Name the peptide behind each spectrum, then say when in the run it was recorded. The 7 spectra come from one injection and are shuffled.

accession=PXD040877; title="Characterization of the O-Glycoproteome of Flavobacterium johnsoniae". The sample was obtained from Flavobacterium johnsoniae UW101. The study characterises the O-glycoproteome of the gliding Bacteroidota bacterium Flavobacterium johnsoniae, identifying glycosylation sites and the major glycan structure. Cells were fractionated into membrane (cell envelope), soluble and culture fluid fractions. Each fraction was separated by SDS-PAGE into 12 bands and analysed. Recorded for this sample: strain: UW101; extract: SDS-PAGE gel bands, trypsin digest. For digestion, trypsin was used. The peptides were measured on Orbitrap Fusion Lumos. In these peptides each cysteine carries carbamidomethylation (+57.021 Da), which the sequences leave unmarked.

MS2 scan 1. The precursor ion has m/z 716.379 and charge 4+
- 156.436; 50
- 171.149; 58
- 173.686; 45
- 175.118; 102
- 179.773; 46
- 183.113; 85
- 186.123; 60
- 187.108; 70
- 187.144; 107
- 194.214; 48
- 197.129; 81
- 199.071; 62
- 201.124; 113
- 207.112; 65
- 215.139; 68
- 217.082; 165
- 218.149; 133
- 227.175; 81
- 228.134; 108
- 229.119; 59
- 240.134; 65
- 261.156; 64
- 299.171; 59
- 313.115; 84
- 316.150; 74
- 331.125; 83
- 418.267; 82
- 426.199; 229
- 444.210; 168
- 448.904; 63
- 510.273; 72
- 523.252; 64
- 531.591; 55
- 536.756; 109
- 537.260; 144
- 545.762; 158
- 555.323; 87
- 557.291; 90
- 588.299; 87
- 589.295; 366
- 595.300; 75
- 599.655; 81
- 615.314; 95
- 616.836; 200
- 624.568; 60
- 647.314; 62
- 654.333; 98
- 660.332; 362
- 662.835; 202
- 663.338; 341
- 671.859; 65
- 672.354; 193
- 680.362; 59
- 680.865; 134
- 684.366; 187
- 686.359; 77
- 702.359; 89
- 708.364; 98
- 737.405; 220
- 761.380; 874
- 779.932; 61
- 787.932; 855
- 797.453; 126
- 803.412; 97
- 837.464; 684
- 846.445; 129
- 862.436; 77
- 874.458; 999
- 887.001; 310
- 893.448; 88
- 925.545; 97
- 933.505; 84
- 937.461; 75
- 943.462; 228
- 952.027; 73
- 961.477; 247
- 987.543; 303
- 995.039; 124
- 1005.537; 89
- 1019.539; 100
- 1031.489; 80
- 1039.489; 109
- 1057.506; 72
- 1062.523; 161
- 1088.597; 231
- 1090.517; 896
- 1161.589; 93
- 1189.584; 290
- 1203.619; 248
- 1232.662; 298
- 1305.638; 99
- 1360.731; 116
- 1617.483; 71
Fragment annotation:
- y2 +AK, 218.149
- y4 +SI, 418.267
- y5 +H, 555.323
- y6 +E, 684.366
- y7 +I, 797.453
- y8 +K, 925.545
- y9 +Y, 1088.597
- y11 +GS, 1232.662
- y11++, 616.836
- y12 +Q, 1360.731
- y12++, 680.865
- y13++ +L, 737.405
- y14++ +T, 787.932
- y15++ +V, 837.464
- y16++ +V, 887.001
- y18++ +SE, 995.039
- b6, 702.359
- b7 +T, 803.412
- b9 +AS, 961.477
- b10 +E, 1090.517
- b10++, 545.762
- b11 +V, 1189.584
- b11++, 595.300
- y2-NH3, 201.124
- y12-H2O++, 671.859
- y12-NH3++, 672.354
- b9-H2O, 943.462
- b10-H2O++, 536.756
- b13-H2O++, 686.359
- a10, 1062.523
- a11, 1161.589
- int(TL-CO), 187.144
- int(TL-H2O), 197.129
- int(SE-H2O), 199.071
- int(TL), 215.139
- int(SE), 217.082
- int(VE), 229.119
- int(LQG), 299.171
- int(SEV), 316.150
- b10-H2O++ 13C, 537.260
Match: GVERPYTASEVVTLQGSYKIEHSIAK
Probability: 99%
Looks chimeric with: INDTLLTAPTSER/2 at m/z 715.88, with y1 175.118, b2 228.134, b4 444.210, b5 557.291, y5 589.295, y6 660.332, y7 761.380, y8 874.458, y9 987.543, y11 1203.619
Elution time: 31.2 minutes

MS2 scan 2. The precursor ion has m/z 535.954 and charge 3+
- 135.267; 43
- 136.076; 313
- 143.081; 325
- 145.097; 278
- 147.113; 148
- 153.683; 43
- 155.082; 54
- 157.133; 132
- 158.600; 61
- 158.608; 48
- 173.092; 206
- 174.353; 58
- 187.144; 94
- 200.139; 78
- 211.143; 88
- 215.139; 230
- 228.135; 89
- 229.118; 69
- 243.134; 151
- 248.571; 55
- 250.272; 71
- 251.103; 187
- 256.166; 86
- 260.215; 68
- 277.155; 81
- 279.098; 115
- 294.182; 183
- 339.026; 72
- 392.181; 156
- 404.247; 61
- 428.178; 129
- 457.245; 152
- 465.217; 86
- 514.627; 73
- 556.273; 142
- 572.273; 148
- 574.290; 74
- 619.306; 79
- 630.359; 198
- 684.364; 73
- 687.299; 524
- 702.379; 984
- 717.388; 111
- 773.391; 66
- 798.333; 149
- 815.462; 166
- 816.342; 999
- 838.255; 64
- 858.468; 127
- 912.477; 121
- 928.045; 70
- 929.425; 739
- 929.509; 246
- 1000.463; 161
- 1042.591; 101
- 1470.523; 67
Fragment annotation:
- y1 +K, 147.113
- y3 +EK, 404.247
- y6 +PSN, 702.379
- y7 +L, 815.462
- y8 +N, 929.509
- y9 +L, 1042.591
- y12++ +LDY, 717.388
- b2 +AT, 173.092
- y6-H2O, 684.364
- y8-NH3, 912.477
- b2-H2O, 155.082
- a2, 145.097
- int(LDY), 392.181
- int(PSNE), 428.178
- int(PSNEK), 556.273
- imm Y, 136.076
Match: ATLDYLNLPSNEKK
Probability: 99%
Looks chimeric with: AALEDDYFK/2 at m/z 536.25, with b2 143.081, b3 256.166, y2 294.182, y3 457.245, y4 572.273, y5 687.299, y6 816.342, y7 929.425, y8 1000.463
Elution time: 30.7 minutes

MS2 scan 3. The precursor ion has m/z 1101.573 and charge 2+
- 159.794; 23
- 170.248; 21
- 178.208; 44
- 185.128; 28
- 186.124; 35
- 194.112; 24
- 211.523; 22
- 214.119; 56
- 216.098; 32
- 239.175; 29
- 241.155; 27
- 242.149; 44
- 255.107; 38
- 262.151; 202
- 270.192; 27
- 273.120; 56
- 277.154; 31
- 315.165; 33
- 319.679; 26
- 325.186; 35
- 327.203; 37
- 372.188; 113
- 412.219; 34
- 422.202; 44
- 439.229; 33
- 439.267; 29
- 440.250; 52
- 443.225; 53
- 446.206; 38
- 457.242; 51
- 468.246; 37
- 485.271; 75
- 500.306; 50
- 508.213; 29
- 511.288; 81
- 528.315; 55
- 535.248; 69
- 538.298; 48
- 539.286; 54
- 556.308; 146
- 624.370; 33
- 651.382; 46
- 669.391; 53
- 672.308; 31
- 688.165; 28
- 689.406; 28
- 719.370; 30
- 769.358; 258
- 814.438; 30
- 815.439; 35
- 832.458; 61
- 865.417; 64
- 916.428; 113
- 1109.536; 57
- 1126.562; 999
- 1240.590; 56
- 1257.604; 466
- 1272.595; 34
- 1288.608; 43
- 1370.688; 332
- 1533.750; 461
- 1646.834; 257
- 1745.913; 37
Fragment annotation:
- y2 +SR, 262.151
- y5 +GTD, 535.248
- y6 +H, 672.308
- y7 +P, 769.358
- y8 +F, 916.428
- y10 +PI, 1126.562
- y11 +M, 1257.604
- y12 +L, 1370.688
- y13 +Y, 1533.750
- y14 +I, 1646.834
- y15 +V, 1745.913
- b2 +AL, 185.128
- b3 +G, 242.149
- b5 +TN, 457.242
- b6 +V, 556.308
- b7 +I, 669.391
- b8 +Y, 832.458
- y10-NH3, 1109.536
- b4-H2O, 325.186
- b5-H2O, 439.229
- b6-H2O, 538.298
- b6-NH3, 539.286
- b7-H2O, 651.382
- b8-H2O, 814.438
- a6, 528.315
- int(NV-CO), 186.124
- int(NV), 214.119
- int(TN), 216.098
- int(GTN-H2O), 255.107
- int(GTN), 273.120
- int(IY), 277.154
- int(TNV), 315.165
- int(NVI), 327.203
- int(GTNV), 372.188
- int(PHGTD), 508.213
Match: ALGTNVIYLMPIFPHGTDSR
Probability: 99%
Elution time: 44.5 minutes

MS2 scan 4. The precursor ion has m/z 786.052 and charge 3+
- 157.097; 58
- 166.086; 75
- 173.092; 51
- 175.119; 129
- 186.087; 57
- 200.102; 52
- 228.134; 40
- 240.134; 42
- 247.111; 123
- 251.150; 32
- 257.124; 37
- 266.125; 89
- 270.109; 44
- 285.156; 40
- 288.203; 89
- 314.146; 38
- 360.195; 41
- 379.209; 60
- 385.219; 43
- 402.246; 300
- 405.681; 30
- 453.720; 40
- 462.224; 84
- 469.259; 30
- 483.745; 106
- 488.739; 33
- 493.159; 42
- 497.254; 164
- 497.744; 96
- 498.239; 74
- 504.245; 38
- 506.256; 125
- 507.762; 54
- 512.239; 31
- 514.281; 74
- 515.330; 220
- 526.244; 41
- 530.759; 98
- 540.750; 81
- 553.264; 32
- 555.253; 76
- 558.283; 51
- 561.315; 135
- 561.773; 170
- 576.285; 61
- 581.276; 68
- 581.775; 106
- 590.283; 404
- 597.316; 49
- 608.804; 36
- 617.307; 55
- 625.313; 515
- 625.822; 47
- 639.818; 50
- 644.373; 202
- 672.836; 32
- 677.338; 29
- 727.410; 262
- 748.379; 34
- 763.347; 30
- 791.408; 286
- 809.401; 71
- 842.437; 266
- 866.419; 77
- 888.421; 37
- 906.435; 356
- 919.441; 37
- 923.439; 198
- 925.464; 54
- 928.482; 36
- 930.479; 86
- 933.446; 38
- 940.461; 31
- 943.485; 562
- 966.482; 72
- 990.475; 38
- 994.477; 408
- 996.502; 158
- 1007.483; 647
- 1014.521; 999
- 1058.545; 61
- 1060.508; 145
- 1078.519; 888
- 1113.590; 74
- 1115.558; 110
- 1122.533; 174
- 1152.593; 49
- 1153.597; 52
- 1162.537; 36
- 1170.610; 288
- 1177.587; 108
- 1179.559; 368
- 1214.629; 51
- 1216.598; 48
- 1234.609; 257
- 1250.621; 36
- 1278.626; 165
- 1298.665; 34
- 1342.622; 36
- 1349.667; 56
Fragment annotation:
- y1 +R, 175.119
- y2 +L, 288.203
- y3 +N, 402.246
- y4 +I, 515.330
- y5 +E, 644.373
- y6 +M[+15.9949], 791.408
- y7 +D, 906.435
- y7++, 453.720
- y8 +T, 1007.483
- y8++, 504.245
- y9 +A, 1078.519
- y10 +V, 1177.587
- y11 +G, 1234.609
- b2 +VM[+15.9949], 247.111
- b3 +I, 360.195
- b4 +H, 497.254
- b5 +Q, 625.313
- b7 +PS, 809.401
- b8 +G, 866.419
- b9 +G, 923.439
- b9++, 462.224
- b10 +A, 994.477
- b10++, 497.744
- b11 +Q, 1122.533
- b11++, 561.773
- b12 +G, 1179.559
- b12++, 590.283
- b13 +V, 1278.626
- b13++, 639.818
- b14 +A, 1349.667
- y3-NH3, 385.219
- y6-CH4SO, 727.410
- y7-CH4SO, 842.437
- y7-H2O, 888.421
- y8-CH4SO, 943.485
- y9-CH4SO, 1014.521
- y9-H2O, 1060.508
- y9-H2O++, 530.759
- y10-CH4SO, 1113.590
- y11-CH4SO, 1170.610
- y11-H2O, 1216.598
- y11-H2O++, 608.804
- y12-CH4SO, 1298.665
- y12-H2O++, 672.836
- b5-CH4SO, 561.315
- b10-CH4SO, 930.479
- b10-H2O++, 488.739
- b11-CH4SO, 1058.545
- b11-NH3++, 553.264
- b12-CH4SO, 1115.558
- b12-NH3, 1162.537
- b12-H2O++, 581.276
- b12-NH3++, 581.775
- b13-CH4SO, 1214.629
- a4, 469.259
- a5, 597.316
- a10, 966.482
- int(GV), 157.097
- int(AT), 173.092
- int(QG), 186.087
- int(AQ), 200.102
- int(IN), 228.134
- int(IH), 251.150
- int(GAQ), 257.124
- int(HQ), 266.125
- int(QGV), 285.156
- int(GGAQ), 314.146
- int(IHQ), 379.209
- int(TDM[+15.9949]E), 493.159
- int(M[+15.9949]IHQ), 526.244
Match: VM[+15.9949]IHQPSGGAQGVATDM[+15.9949]EINLR
Probability: 99%
Elution time: 28.8 minutes

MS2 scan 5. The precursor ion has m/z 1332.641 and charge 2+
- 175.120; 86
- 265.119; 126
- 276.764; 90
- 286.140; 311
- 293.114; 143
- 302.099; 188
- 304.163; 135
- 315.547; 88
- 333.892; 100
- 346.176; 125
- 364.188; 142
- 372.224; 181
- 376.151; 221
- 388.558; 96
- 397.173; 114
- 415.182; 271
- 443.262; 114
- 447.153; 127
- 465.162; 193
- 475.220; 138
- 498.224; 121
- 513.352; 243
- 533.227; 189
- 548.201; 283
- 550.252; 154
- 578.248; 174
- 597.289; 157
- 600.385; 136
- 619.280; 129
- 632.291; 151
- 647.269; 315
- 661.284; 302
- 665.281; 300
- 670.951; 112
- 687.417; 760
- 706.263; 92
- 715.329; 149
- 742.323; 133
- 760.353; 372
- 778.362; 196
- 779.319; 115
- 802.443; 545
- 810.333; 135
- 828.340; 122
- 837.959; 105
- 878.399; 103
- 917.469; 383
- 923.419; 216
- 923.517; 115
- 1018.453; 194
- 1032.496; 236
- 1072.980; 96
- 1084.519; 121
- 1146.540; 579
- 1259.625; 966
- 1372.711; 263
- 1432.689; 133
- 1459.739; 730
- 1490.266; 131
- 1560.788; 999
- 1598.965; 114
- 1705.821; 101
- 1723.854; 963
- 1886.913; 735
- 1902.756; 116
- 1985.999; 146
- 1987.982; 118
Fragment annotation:
- y4, 513.352
- y5 +S, 600.385
- y6 +S, 687.417
- y7 +D, 802.443
- y8 +D, 917.469
- y9 +D, 1032.496
- y10 +N, 1146.540
- y11 +L, 1259.625
- y12 +I, 1372.711
- y13 +S, 1459.739
- y14 +T, 1560.788
- y15 +Y, 1723.854
- y16 +Y, 1886.913
- y17 +V, 1985.999
- b3 +IGD, 286.140
- b4 +E, 415.182
- b5 +Y, 578.248
- b7 +TV, 778.362
- b4-H2O, 397.173
- b6-H2O, 661.284
- b7-H2O, 760.353
- b8-H2O, 923.419
- a5, 550.252
- int(YT), 265.119
- int(EY), 293.114
- int(GDE), 302.099
- int(YTV-H2O), 346.176
- int(YTV), 364.188
- int(GDEY), 465.162
Match: IGDEYTVYYTSILNDDDSSPLRK
Probability: 99%
Elution time: 40.5 minutes

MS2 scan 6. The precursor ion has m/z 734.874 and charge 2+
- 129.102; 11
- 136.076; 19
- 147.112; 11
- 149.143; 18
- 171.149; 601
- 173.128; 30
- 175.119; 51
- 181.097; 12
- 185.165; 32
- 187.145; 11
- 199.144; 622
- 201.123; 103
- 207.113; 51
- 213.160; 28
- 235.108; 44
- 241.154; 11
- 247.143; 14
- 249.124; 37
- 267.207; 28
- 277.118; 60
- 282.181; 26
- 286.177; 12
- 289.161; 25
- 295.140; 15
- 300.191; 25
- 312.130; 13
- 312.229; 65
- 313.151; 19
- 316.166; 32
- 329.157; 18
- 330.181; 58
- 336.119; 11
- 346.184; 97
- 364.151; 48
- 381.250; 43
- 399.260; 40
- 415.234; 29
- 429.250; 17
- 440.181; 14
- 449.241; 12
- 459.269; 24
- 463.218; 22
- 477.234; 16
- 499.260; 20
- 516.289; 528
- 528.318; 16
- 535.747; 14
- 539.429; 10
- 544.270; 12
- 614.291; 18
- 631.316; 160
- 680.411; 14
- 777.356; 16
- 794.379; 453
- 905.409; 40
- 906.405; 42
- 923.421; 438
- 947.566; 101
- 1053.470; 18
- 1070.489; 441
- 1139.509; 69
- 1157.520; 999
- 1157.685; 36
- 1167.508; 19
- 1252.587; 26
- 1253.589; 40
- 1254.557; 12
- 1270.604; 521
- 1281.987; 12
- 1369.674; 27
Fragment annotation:
- y1 +R, 175.119
- y2 +N, 289.161
- y3 +G, 346.184
- y4 +L, 459.269
- y5 +G, 516.289
- y6 +D, 631.316
- y7 +Y, 794.379
- y8 +E, 923.421
- y9 +F, 1070.489
- y9++, 535.747
- y10 +S, 1157.520
- y11 +I, 1270.604
- y12 +V, 1369.674
- b2 +VV, 199.144
- b3 +I, 312.229
- b4 +S, 399.260
- y3-NH3, 329.157
- y5-NH3, 499.260
- y6-NH3, 614.291
- y7-NH3, 777.356
- y8-H2O, 905.409
- y9-NH3, 1053.470
- y10-H2O, 1139.509
- y11-H2O, 1252.587
- y11-NH3, 1253.589
- b4-H2O, 381.250
- b5-H2O, 528.318
- a2, 171.149
- int(IS-CO), 173.128
- int(VI-CO), 185.165
- int(IS), 201.123
- int(SF-CO), 207.113
- int(VI), 213.160
- int(SF), 235.108
- int(FE-CO), 249.124
- int(FE), 277.118
- int(VIS-H2O), 282.181
- int(VIS), 300.191
- int(YDG), 336.119
- int(SFE), 364.151
- int(FEY), 440.181
- int(ISFE), 477.234
- imm Y, 136.076
- y8-H2O 13C, 906.405
Match: VVISFEYDGLGNR
Probability: 99%
Elution time: 38.6 minutes

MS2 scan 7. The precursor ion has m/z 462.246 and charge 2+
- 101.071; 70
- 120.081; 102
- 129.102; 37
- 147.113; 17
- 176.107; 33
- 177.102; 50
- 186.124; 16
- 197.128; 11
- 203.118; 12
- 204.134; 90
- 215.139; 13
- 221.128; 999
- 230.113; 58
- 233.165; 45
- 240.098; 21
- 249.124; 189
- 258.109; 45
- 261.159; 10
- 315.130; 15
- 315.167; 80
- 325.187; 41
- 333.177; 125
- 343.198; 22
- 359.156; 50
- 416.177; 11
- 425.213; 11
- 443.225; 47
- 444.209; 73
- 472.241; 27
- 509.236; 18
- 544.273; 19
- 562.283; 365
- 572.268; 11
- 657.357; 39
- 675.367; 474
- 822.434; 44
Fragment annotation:
- y1 +K, 147.113
- y2 +G, 204.134
- y3 +E, 333.177
- y5 +TQ, 562.283
- y6 +I, 675.367
- y7 +F, 822.434
- b2 +TF, 249.124
- y1-H2O, 129.102
- y2-H2O, 186.124
- y3-H2O, 315.167
- y4-H2O, 443.225
- y4-NH3, 444.209
- y5-H2O, 544.273
- y6-H2O, 657.357
- a2, 221.128
- int(IT-H2O), 197.128
- int(IT), 215.139
- int(TQ), 230.113
- int(FI-CO), 233.165
- int(QE-H2O), 240.098
- int(QE), 258.109
- int(FI), 261.159
- int(QEG), 315.130
- int(ITQ-H2O), 325.187
- int(ITQ), 343.198
- int(TQE), 359.156
- int(TQEG), 416.177
- int(ITQE), 472.241
- imm Q, 101.071
- imm F, 120.081
Match: TFITQEGK
Probability: 99%
Elution time: 22.6 minutes